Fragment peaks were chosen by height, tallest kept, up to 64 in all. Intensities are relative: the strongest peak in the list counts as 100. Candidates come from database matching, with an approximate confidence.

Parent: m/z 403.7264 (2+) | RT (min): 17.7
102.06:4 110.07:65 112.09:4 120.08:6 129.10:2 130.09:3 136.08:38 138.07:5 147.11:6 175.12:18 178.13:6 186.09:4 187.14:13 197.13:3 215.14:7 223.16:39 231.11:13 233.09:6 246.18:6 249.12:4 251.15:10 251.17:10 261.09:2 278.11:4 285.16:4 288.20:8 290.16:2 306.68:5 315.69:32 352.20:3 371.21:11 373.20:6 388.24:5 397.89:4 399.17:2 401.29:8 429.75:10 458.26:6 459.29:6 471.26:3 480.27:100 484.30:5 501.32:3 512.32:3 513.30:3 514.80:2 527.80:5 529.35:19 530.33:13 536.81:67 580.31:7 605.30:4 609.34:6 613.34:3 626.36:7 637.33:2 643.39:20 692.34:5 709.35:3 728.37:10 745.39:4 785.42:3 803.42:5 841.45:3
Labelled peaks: 147.11 y1 +K, 246.18 y2 +V, 459.29 y4 +NV, 530.33 y5 +A, 129.10 y1-H2O, 130.09 y1-NH3, 513.30 y5-NH3, 102.06 a1, 249.12 a2, 120.08 immonium F
Top candidate: EFANVVK - 90%
Formula: C37H59N9O11 | Precursor mass error: +6.0 ppm | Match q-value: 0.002 | Taxon: Cellulophaga lytica | Neutral mass: 805.438 Da | Order not fixed by the main ion series: E1-F2, N4-V5
Likely interfering peptide: HITLDEIGRR, 3+, precursor 403.90. Ions: 175.12 y1, 251.15 b2, 352.20 b3, 388.24 y3, 501.32 y4, 580.31 b5, 709.35 b6, 745.39 y6

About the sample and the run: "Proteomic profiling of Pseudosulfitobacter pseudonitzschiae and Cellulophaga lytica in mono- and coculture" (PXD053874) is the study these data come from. The study's record names Cellulophaga lytica and Pseudosulfitobacter pseudonitzschiae. Cells harvested from RMAR agar plates, lysed in SDS/DTT buffer by sonication, digested using protein aggregation capture on microparticles; nano-LC (nLC1000) Orbitrap Exploris 480 data-dependent MS/MS, label-free quantification with MaxQuant. Sample details: material: cells from agar colonies; medium: RMAR agar (1.2% agar). Protease: trypsin. Instrument and fragmentation method: Orbitrap Exploris 480, HCD.